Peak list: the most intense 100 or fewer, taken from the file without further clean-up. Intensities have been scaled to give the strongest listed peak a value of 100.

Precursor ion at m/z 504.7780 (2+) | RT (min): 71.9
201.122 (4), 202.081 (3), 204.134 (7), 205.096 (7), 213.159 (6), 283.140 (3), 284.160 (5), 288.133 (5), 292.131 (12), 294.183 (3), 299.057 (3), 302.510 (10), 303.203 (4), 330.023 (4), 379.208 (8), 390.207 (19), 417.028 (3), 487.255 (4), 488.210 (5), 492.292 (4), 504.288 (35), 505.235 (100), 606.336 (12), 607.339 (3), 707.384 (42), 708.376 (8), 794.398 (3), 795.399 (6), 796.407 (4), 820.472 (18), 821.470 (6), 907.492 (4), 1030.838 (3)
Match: TSITNLGFR, 99%
Calculated monoisotopic mass: 1007.5400 Da; Mass error: +1.4 ppm; Bond coverage: 6 of 8; From protein: Protein FAM3C (FAM3C, Q92520); Position in protein: 171-179; Taxon: Homo sapiens; Observed mass: 1007.541 Da; Peptide ends: one end was not made by the enzyme
Fragment assignments: 379.208 y3, 492.292 y4, 606.336 y5, 707.384 y6, 820.472 y7, 907.492 y8, 284.160 b3-H2O, 201.122 SI internal, 205.096 GF internal, 607.339 y5 iso1, 821.470 y7 iso1

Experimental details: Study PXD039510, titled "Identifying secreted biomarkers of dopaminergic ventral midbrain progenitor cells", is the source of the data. Source species: Homo sapiens. Recorded for this sample: method: label-free LC-MS/MS, Q Exactive HF-X. The digestion used trypsin. Fragmentation used: HCD.